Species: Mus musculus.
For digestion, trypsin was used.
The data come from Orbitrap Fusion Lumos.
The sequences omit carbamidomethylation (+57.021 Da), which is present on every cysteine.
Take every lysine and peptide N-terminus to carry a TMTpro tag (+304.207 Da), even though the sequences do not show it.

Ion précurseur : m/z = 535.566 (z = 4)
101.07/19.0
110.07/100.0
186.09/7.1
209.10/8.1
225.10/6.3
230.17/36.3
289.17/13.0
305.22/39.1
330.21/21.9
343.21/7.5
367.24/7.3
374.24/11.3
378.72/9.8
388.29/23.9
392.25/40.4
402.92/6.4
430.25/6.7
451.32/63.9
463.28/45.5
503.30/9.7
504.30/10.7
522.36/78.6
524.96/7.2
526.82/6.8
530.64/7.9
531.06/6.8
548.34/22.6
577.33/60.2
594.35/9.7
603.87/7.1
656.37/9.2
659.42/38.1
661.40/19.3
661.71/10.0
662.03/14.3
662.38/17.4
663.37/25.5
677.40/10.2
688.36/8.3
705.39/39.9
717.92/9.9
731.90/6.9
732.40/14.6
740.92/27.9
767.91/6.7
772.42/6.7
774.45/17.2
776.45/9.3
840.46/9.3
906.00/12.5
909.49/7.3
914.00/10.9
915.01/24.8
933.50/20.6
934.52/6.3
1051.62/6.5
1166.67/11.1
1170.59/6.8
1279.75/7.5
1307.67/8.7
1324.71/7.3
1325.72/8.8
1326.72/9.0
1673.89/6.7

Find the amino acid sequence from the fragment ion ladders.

The precursor has m/z 535.566 and charge 4+, which gives a neutral mass of 2138.235 Da.

y ions in order from the C-terminus, measured from water plus a proton (19.018):
y1 451.32: +432.30 = K(+304.21)
y2 522.36: +71.04 = A
y3 659.42: +137.06 = H
y4 774.45: +115.03 = D
Last y ion to MH+: 1364.79 = residues left unassigned

Here is the b series, read from the N-terminus and starting from a proton (1.007):
b1 392.25: +391.24 = S with the terminal +304.21
b2 463.28: +71.03 = A
b3 577.33: +114.05 = N
b4 705.39: +128.06 = Q
b6 933.50: +228.11 = a gap (could be D + L/I, or E + V, or M + P, in either order)

b 933.50 plus y 774.45 differs from the neutral mass plus two protons by 432.30 = K(+304.21)

These steps get as far as SANQ{228.11}KDHAK, leaving the gaps open.

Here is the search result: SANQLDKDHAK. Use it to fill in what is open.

The gap of 228.11 is LD, calculated 228.111.
Total: 2138.227 Da calculated, 2138.235 Da from the precursor.

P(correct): 99%
Interpreted peaks: 451.32 is y1; 522.36 is y2; 659.42 is y3; 330.21 is y3++; 774.45 is y4; 603.87 is y5++; 402.92 is y5+++; 661.40 is y6++; 717.92 is y7++; 392.25 is b1; 463.28 is b2; 577.33 is b3; 705.39 is b4; 933.50 is b6; 740.92 is b8++; 378.72 is y4-H2O++; 688.36 is b4-NH3; 732.40 is b8-NH3++; 677.40 is a4; 531.06 is parent-H2O++++; 186.09 is internal AN; 209.10 is internal HA; 548.34 is internal DK; 663.37 is internal DKD; 776.45 is internal LDKD; 101.07 is imm. Q; 110.07 is imm. H; 305.22 is intact tag